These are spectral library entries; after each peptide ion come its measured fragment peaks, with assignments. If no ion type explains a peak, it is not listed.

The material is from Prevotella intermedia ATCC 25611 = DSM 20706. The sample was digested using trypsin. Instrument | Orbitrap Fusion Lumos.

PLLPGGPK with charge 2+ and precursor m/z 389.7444
84.080,0.02 <imm. K-NH3>
86.096,0.04 <imm. L/I>
127.087,0.01 <int. PG-CO>
129.102,0.05 <y1-H2O>
147.113,0.02 <y1>
155.081,0.04 <int. PG>
183.149,0.70 <a2>
211.144,0.44 <b2>
212.103,0.06 <int. PGG>
226.155,0.07 <y2-H2O>
228.134,0.01 <y5(2+)>
244.166,0.17 <y2>
283.177,0.02 <y3-H2O>
301.187,0.16 <y3>
309.156,0.02 <int. PGGP>
324.228,0.03 <b3>
325.187,0.02 <int. LPGG>
358.209,0.14 <y4>
455.262,1.00 <y5>
507.329,0.02 <a6>
535.325,0.01 <b6>
568.345,0.40 <y6>
681.430,0.22 <y7>
Estimated confidence: firm, 99%

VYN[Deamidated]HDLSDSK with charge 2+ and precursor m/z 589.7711
84.080,0.09 <imm. K-NH3>
86.096,0.06 <imm. L/I>
110.071,0.10 <imm. H>
129.102,0.33 <y1-H2O>
130.086,0.09 <y1-NH3>
136.076,0.38 <imm. Y>
147.113,0.22 <y1>
216.134,0.10 <y2-H2O>
225.098,0.09 <int. N[Deamidated]H-CO>
229.119,0.03 <int. DL>
234.145,1.00 <y2>
235.144,0.54 <a2>
253.094,0.11 <int. N[Deamidated]H>
263.139,0.11 <b2>
279.098,0.03 <int. YN[Deamidated]>
349.172,0.04 <y3>
368.121,0.09 <int. N[Deamidated]HD>
378.165,0.05 <b3>
401.191,0.21 <y7(2+)>
436.204,0.13 <y4>
449.701,0.07 <y8-H2O(2+)>
458.706,0.16 <y8(2+)>
481.206,0.04 <int. N[Deamidated]HDL>
487.229,0.08 <a4>
515.226,0.06 <b4>
531.230,0.09 <y9-H2O(2+)>
540.237,0.45 <y9(2+)>
549.289,0.15 <y5>
580.766,0.15 <p-H2O(2+)>
612.242,0.04 <b5-H2O>
630.254,0.11 <b5>
646.306,0.04 <y6-H2O>
664.316,0.29 <y6>
725.330,0.04 <b6-H2O>
743.340,0.07 <b6>
801.376,0.28 <y7>
898.391,0.08 <y8-H2O>
916.403,0.46 <y8>
927.391,0.06 <b8-H2O>
945.399,0.26 <b8>
1032.428,0.05 <b9>
1079.470,0.10 <y9>
Estimated confidence: firm, 99%

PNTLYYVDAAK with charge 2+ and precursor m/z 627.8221
129.102,0.11 <y1-H2O>
130.086,0.08 <y1-NH3>
136.076,0.10 <imm. Y>
147.113,0.19 <y1>
184.108,0.19 <a2>
187.144,0.08 <int. TL-CO>
195.077,0.07 <b2-NH3>
197.129,0.04 <int. TL-H2O>
200.140,0.03 <y2-H2O>
212.103,0.87 <b2>
215.139,0.08 <int. TL>
216.098,0.08 <int. NT>
218.150,0.15 <y2>
258.109,0.10 <int. DAA>
285.156,0.05 <a3>
286.140,0.04 <int. VDA>
289.188,0.31 <y3>
295.141,0.26 <b3-H2O>
296.124,0.04 <b3-NH3>
299.139,0.04 <int. YY-CO>
311.172,0.07 <int. NTL-H2O>
313.151,0.56 <b3>
327.134,0.09 <int. YY>
329.183,0.07 <int. NTL>
357.178,0.04 <int. VDAA>
378.167,0.07 <int. YVD>
378.203,0.07 <int. TLY>
398.241,0.09 <a4>
404.215,0.34 <y4>
408.225,0.11 <b4-H2O>
409.209,0.06 <b4-NH3>
426.236,0.10 <b4>
440.218,0.05 <int. LYY>
449.204,0.05 <int. YVDA>
492.246,0.07 <int. NTLY>
503.284,0.30 <y5>
513.270,0.04 <y9-H2O(2+)>
541.230,0.07 <int. YYVD>
541.268,0.04 <int. TLYY>
561.304,0.06 <a5>
570.291,0.06 <y10-H2O(2+)>
572.273,0.04 <b5-NH3>
589.299,0.07 <b5>
666.347,0.60 <y6>
734.355,0.04 <b6-H2O>
752.362,0.05 <b6>
829.410,1.00 <y7>
942.494,0.37 <y8>
966.459,0.04 <b8>
1025.533,0.03 <y9-H2O>
1043.542,0.50 <y9>
1139.573,0.07 <y10-H2O>
1140.566,0.10 <y10-NH3>
1157.584,0.38 <y10>
Estimated confidence: firm, 99%

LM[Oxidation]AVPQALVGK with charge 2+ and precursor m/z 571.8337
86.096,0.09 <imm. L/I>
129.102,0.03 <y1-H2O>
147.113,0.03 <y1>
186.124,0.03 <y2-H2O>
191.085,0.02 <int. M[Oxidation]A-CO>
197.129,0.10 <b2-CH4SO>
204.135,0.14 <y2>
219.080,0.08 <int. M[Oxidation]A>
226.119,0.09 <int. PQ>
261.127,0.45 <b2>
268.166,0.06 <b3-CH4SO>
284.198,0.01 <int. ALV>
297.156,0.18 <int. PQA>
303.203,0.10 <y3>
313.187,0.01 <int. QAL>
314.154,0.02 <b3-H2O>
318.149,0.13 <int. M[Oxidation]AV>
332.165,0.61 <b3>
356.722,0.03 <y7(2+)>
367.235,0.03 <b4-CH4SO>
396.225,0.02 <int. AVPQ>
403.238,0.17 <a4>
410.241,0.25 <int. PQAL>
416.288,0.07 <y4>
431.233,0.08 <b4>
487.325,0.09 <y5>
509.309,0.20 <int. PQALV>
539.836,0.06 <p-CH4SO(2+)>
566.331,0.03 <int. PQALVG>
598.358,0.01 <y6-NH3>
615.384,0.02 <y6>
663.385,0.01 <b7-CH4SO>
712.437,1.00 <y7>
727.382,0.02 <b7>
776.468,0.02 <b8-CH4SO>
811.505,0.09 <y8>
840.466,0.01 <b8>
882.542,0.27 <y9>
965.580,0.01 <y10-CH4SO>
1029.576,0.01 <y10>
Estimated confidence: firm, 99%

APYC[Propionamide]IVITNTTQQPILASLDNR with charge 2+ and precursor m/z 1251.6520
136.076,0.13 <imm. Y>
141.102,0.11 <a2>
169.097,0.18 <b2>
175.119,0.09 <y1>
213.160,0.03 <int. IV>
233.129,0.10 <int. PY-CO>
260.143,0.08 <int. C[Propionamide]I-CO>
261.124,0.12 <int. PY>
272.135,0.08 <y2-NH3>
288.138,0.16 <int. C[Propionamide]I>
289.162,0.91 <y2>
314.151,0.07 <b3-H2O>
332.161,0.18 <b3>
338.117,0.06 <int. YC[Propionamide]>
387.207,0.16 <int. C[Propionamide]IV>
395.265,0.05 <int. PILA>
404.189,0.10 <y3>
435.170,0.52 <int. PYC[Propionamide]>
451.202,0.06 <int. YC[Propionamide]I>
478.212,0.17 <a4>
506.207,0.39 <b4>
517.271,0.05 <y4>
548.255,0.33 <int. PYC[Propionamide]I>
591.296,0.28 <a5>
604.306,0.35 <y5>
619.292,0.34 <b5>
647.323,0.38 <int. PYC[Propionamide]IV>
675.342,0.37 <y6>
690.364,0.24 <a6>
718.360,0.45 <b6>
760.407,0.12 <int. PYC[Propionamide]IVI>
771.396,0.03 <y7-NH3>
788.426,0.26 <y7>
803.447,0.04 <a7>
831.443,0.15 <b7>
998.563,0.88 <y9>
1109.598,0.10 <y10-NH3>
1126.623,0.31 <y10>
1237.658,0.08 <y11-NH3>
1254.681,0.22 <y11>
1338.702,0.05 <y12-NH3>
1355.727,0.30 <y12>
1439.750,0.03 <y13-NH3>
1456.773,0.25 <y13>
1553.798,0.14 <y14-NH3>
1570.816,0.42 <y14>
1653.863,0.05 <y15-H2O>
1654.843,0.18 <y15-NH3>
1671.866,1.00 <y15>
1766.927,0.07 <y16-H2O>
1767.925,0.10 <y16-NH3>
1784.948,0.57 <y16>
1866.989,0.11 <y17-NH3>
1884.015,0.40 <y17>
1997.093,0.11 <y18>
Estimated confidence: good, 90%